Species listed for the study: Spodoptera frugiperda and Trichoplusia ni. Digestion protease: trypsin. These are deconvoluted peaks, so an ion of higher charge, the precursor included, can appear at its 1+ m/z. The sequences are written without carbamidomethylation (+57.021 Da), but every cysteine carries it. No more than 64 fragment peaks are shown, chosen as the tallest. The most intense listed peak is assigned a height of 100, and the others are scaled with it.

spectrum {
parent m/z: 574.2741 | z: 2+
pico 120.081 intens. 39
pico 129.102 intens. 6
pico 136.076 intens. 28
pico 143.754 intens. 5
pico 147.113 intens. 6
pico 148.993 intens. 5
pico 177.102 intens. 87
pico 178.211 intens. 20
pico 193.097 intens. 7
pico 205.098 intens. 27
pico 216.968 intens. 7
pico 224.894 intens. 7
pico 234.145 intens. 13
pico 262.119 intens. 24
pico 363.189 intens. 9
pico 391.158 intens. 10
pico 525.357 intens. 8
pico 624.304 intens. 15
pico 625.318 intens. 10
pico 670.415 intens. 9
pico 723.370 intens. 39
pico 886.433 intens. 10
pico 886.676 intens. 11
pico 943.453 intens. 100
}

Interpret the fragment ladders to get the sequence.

Precursor at m/z 574.2741 and 2+, hence neutral mass 1146.534 Da.

Stepping through the y ions from the C-terminus, beginning from water plus a proton (19.018):
y1 147.113: +128.095 = K
y2 234.145: +87.032 = S
y3 363.189: +129.044 = E
y5 624.304: +261.115 = a gap that could be F + N
y6 723.370: +99.066 = V
y7 886.433: +163.063 = Y
y8 943.453: +57.020 = G
MH+ - last y ion: 204.09 = a gap that could be F + G

We read the b series from the N-terminus, starting from a proton (1.007):
b2 205.098: +204.091 = a gap that could be F + G
b3 262.119: +57.021 = G

From these steps alone: {204.091}GYV{261.115}ESK.

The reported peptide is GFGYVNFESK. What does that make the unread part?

GF weighs 204.090, for the gap of 204.091.
NF weighs 261.111, for the gap of 261.115.
Calculated mass 1146.535 Da; observed 1146.534 Da.

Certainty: secure, 99%
Interpreted peaks:
| m/z | ion |
|---|---|
| 120.08 | F immonium |
| 129.10 | y1-H2O |
| 136.08 | Y immonium |
| 147.11 | y1 |
| 177.10 | a2 |
| 205.10 | b2 |
| 234.15 | y2 |
| 262.12 | b3 |
| 363.19 | y3 |
| 624.30 | y5 |
| 723.37 | y6 |
| 886.43 | y7 |
| 943.45 | y8 |